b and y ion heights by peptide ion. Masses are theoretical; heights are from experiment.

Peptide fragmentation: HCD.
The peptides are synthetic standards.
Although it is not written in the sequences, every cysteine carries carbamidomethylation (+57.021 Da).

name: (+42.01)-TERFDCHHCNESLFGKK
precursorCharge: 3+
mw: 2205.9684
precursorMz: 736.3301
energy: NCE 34
m/z, rel_int, label
147.113, 5898, y1+
275.208, 2800, y2+
332.229, 3501, y3+
429.209, 1100, b3+
479.298, 1801, y4+
494.701, 700, b7++
563.230, 2600, b8++
576.278, 600, b4+
610.298, 4299, y10++
643.245, 2700, b9++
678.828, 500, y11++
679.414, 1400, y6+
691.305, 10000, b5+
700.267, 3301, b10++
758.843, 1500, y12++
764.788, 5298, b11++
808.304, 6001, b12++
808.456, 900, y7+
851.335, 5400, b6+
864.846, 3101, b13++
922.499, 1700, y8+
938.380, 1000, b14++
966.891, 1000, b15++
988.394, 9800, b7+
1030.939, 500, b16++
1082.530, 3799, y9+
1125.453, 1400, b8+
1219.589, 1300, y10+
$$$$

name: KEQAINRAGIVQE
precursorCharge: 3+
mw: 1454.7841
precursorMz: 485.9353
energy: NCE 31
m/z, rel_int, label
148.060, 3799, y1+
258.145, 200, b2+
276.119, 600, y2+
386.203, 200, b3+
420.738, 200, b7++
456.257, 200, b8++
457.241, 300, b4+
484.767, 2800, b9++
541.309, 10000, b10++
570.325, 200, b5+
590.844, 6699, b11++
654.873, 1500, b12++
840.469, 100, b7+
968.527, 300, b9+
1081.611, 500, b10+
1180.680, 200, b11+
$$$$

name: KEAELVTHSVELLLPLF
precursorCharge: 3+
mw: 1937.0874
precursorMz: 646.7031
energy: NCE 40
m/z, rel_int, label
166.086, 3301, y1+
258.145, 400, b2+
279.170, 1801, y2+
329.182, 200, b3+
376.223, 3201, y3+
454.745, 700, b8++
458.225, 200, b4+
498.261, 3201, b9++
547.796, 1200, b10++
571.309, 500, b5+
612.317, 10000, b11++
668.859, 4600, b12++
670.377, 600, b6+
684.400, 100, y12++
725.401, 1000, b13++
771.425, 500, b7+
781.943, 100, b14++
908.484, 400, b8+
995.516, 300, b9+
1094.584, 200, b10+
1223.627, 400, b11+
1336.711, 200, b12+
$$$$

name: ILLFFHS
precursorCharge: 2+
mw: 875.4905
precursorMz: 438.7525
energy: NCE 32
m/z, rel_int, label
227.175, 3799, b2+
243.109, 10000, y2+
390.177, 3101, y3+
537.246, 2700, y4+
650.330, 5000, y5+
763.414, 1300, y6+
$$$$

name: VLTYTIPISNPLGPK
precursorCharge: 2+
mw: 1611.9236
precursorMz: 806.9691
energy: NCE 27
m/z, rel_int, label
213.160, 700, b2+
301.187, 200, y3+
314.207, 700, b3+
461.771, 400, y9++
477.271, 200, b4+
511.324, 500, y5+
518.313, 100, y10++
578.318, 700, b5+
625.367, 200, y6+
691.403, 300, b6+
712.399, 300, y7+
825.483, 100, y8+
922.536, 10000, y9+
1035.620, 900, y10+
1136.667, 800, y11+
1299.731, 300, y12+
1400.778, 300, y13+
$$$$

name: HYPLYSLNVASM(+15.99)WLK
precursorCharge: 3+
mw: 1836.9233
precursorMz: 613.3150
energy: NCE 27
m/z, rel_int, label
147.113, 900, y1+
260.197, 500, y2+
301.130, 1500, b2+
337.668, 100, b5++
340.675, 100, y5++
376.194, 100, y6++
381.184, 800, b6++
425.728, 300, y7++
437.727, 500, b7++
446.276, 500, y3+
494.748, 700, b8++
511.266, 1899, b4+
544.282, 1300, b9++
593.312, 600, y4+
674.330, 2500, b5+
680.344, 4800, y5+
751.381, 10000, y6+
761.362, 3999, b6+
850.449, 2300, y7+
874.446, 1700, b7+
964.492, 3101, y8+
988.489, 4600, b8+
1077.576, 200, y9+
1087.557, 200, b9+
$$$$

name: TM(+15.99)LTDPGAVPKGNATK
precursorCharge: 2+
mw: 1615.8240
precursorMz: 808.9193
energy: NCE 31
m/z, rel_int, label
147.113, 200, y1+
248.160, 200, y2+
249.090, 5498, b2+
362.174, 2300, b3+
463.222, 700, b4+
490.262, 600, y5+
520.298, 1400, y11++
577.812, 300, y12++
578.249, 1899, b5+
618.357, 100, y6+
684.878, 500, y14++
715.410, 6401, y7+
803.360, 500, b8+
814.478, 1200, y8+
885.515, 100, y9+
902.429, 600, b9+
942.537, 700, y10+
1039.589, 10000, y11+
1154.616, 1300, y12+
1255.664, 1200, y13+
1368.748, 800, y14+
$$$$

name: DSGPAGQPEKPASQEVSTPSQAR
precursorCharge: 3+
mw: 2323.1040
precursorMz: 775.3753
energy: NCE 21
m/z, rel_int, label
279.653, 200, y5++
428.178, 800, b5+
485.199, 500, b6+
551.778, 200, y10++
558.299, 3401, y5+
568.273, 100, b12++
613.258, 3601, b7+
659.347, 1300, y6+
675.818, 400, b14++
679.339, 1000, y13++
740.339, 2400, b15++
743.386, 500, y14++
746.379, 4500, y7+
789.873, 2800, b16++
833.389, 800, b17++
839.353, 300, b9+
845.448, 1600, y8+
856.434, 10000, y16++
883.913, 600, b18++
920.463, 500, y17++
948.974, 1500, y18++
967.448, 500, b10+
974.490, 800, y9+
984.493, 200, y19++
1102.549, 100, y10+
1135.538, 200, b12+
1222.570, 200, b13+
1357.671, 100, y13+
$$$$

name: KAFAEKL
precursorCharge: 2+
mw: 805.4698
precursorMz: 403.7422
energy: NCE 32
m/z, rel_int, label
132.102, 5000, y1+
200.139, 1819, b2+
260.197, 10000, y2+
347.208, 3183, b3+
389.239, 2728, y3+
418.245, 2728, b4+
460.277, 3638, y4+
547.287, 5000, b5+
607.345, 5000, y5+
675.382, 1819, b6+
678.382, 5455, y6+
$$$$